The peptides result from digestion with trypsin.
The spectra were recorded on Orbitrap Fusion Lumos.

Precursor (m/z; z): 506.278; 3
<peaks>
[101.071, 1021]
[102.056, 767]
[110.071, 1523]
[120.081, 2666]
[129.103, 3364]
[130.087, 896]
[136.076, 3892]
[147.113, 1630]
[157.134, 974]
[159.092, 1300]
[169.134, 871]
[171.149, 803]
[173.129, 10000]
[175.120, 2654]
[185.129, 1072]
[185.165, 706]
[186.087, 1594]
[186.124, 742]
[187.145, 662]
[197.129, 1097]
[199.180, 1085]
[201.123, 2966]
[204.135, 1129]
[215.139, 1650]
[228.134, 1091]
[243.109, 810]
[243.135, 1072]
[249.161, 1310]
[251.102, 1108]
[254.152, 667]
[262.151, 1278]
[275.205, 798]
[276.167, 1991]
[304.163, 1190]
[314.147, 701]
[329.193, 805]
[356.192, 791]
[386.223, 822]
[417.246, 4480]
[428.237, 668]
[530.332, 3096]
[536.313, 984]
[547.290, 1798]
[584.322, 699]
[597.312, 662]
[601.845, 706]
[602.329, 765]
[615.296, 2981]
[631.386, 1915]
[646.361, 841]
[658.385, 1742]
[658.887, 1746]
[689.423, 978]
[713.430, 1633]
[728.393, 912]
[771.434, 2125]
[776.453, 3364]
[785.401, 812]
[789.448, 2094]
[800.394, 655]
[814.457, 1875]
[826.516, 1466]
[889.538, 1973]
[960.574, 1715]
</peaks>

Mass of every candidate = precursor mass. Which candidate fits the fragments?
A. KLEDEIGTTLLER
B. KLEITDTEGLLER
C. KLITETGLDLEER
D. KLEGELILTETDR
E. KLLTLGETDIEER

Choice A, KLEDEIGTTLLER. Matched fragment ions of the b and y series: 9 for A, 4 for B, 2 for C, 1 for D and 2 for E.

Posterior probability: 99%
Ions assigned: 102.06 -> imm. E, 175.12 -> y1, 304.16 -> y2, 386.22 -> y7-H2O^2, 417.25 -> y3, 530.33 -> y4, 615.30 -> b5, 631.39 -> y5, 728.39 -> b6, 771.43 -> y7-H2O, 785.40 -> b7, 789.45 -> y7